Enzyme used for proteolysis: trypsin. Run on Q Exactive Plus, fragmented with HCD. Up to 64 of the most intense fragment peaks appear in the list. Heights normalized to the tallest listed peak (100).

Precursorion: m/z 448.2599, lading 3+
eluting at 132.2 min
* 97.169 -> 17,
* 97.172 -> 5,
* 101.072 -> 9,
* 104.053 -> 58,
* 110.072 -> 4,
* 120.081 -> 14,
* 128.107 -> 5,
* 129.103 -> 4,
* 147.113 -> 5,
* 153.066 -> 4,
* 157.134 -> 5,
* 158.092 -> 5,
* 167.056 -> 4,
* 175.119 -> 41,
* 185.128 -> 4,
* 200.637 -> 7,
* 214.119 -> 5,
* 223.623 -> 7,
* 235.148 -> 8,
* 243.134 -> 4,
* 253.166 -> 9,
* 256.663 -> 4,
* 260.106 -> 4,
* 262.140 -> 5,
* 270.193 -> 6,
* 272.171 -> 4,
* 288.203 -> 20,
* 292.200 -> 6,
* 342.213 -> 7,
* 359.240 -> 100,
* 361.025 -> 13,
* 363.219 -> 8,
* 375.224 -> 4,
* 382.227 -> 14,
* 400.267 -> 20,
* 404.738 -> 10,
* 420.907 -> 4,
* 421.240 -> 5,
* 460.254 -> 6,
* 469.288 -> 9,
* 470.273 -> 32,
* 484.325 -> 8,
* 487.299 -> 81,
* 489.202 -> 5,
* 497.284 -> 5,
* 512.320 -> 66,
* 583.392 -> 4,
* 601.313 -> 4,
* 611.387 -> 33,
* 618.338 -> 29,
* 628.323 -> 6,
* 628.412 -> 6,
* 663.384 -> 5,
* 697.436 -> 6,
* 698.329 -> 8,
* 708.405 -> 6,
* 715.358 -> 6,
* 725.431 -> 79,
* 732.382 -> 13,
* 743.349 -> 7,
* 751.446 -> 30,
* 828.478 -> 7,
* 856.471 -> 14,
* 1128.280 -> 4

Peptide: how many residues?
Residue count: 11.

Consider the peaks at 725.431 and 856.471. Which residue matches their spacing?
They sit 131.040 apart, and that matches methionine (M) (residue mass 131.040).

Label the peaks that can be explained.
y1 +R = 175.119 | y2 +L = 288.203 | y3 +A = 359.240 | y4 +Q = 487.299 | y5 +M = 618.338 | y6 +N = 732.382 | b2 +LR = 270.193 | b4 +LE = 512.320 | b4²⁺ = 256.663 | b5 +V = 611.387 | b6 +N = 725.431 | b6²⁺ = 363.219 | b7 +M = 856.471 | y1-NH3 = 158.092 | y3-NH3 = 342.213 | y4-H2O = 469.288 | y4-NH3 = 470.273 | y5-NH3 = 601.313 | y6-NH3 = 715.358 | b2-NH3 = 253.166 | b6-NH3 = 708.405 | a4 = 484.325 | a5 = 583.392 | a6 = 697.436 | a7 = 828.478 | int AL-CO = 157.134 | int AL = 185.128 | int VN = 214.119 | int LE = 243.134 | int MQ = 260.106 | imm. Q = 101.072 | imm. M = 104.053

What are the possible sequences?
#1 LRLEVNMQALR - 0.99